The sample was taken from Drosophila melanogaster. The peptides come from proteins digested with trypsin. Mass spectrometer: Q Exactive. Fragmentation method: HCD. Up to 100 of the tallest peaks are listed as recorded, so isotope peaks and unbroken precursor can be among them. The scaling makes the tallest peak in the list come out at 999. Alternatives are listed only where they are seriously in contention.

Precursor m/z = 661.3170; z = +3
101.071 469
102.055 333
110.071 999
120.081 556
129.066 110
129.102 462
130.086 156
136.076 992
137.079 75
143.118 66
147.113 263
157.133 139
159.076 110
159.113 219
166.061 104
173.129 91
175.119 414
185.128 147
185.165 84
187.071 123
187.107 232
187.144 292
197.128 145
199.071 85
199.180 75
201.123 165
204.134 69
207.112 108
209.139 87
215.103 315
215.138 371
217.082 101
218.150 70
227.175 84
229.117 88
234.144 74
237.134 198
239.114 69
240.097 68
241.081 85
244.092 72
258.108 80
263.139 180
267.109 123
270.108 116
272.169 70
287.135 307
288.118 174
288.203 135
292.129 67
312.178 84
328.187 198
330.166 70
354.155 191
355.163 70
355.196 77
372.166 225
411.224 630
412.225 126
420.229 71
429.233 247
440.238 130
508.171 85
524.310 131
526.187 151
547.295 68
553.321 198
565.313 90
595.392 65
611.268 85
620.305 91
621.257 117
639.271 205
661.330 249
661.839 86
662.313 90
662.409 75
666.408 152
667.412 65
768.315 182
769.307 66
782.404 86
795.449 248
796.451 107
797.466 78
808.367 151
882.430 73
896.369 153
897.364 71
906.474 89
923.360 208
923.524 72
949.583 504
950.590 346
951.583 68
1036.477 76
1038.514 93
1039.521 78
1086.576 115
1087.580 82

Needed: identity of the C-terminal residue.
Arginine (R)

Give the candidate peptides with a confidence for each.
HEDGSIEQYQELLQHR, probability 0.99

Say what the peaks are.
imm(Q) = 101.071, imm(E) = 102.055, imm(H) = 110.071, imm(Y) = 136.076, imm(Y) isotope = 137.079, y1+ = 175.119, a2+ = 239.114, b2+ = 267.109, y2+ = 312.178, int SIE = 330.166, y3+ = 440.238, b5-H2O+ = 508.171, b5+ = 526.187, y4+ = 553.321, b6-H2O+ = 621.257, b6+ = 639.271, y5+ = 666.408, y5+ isotope = 667.412, b7+ = 768.315, y6+ = 795.449, y6+ isotope = 796.451, b8+ = 896.369, y7-NH3+ = 906.474, y8+ = 1086.576, y8+ isotope = 1087.580

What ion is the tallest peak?
It is imm(H) at m/z 110.071: the immonium ion of histidine.

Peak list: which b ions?
b2, b5, b6, b7 and b8.

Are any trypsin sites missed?
Missed sites: 0.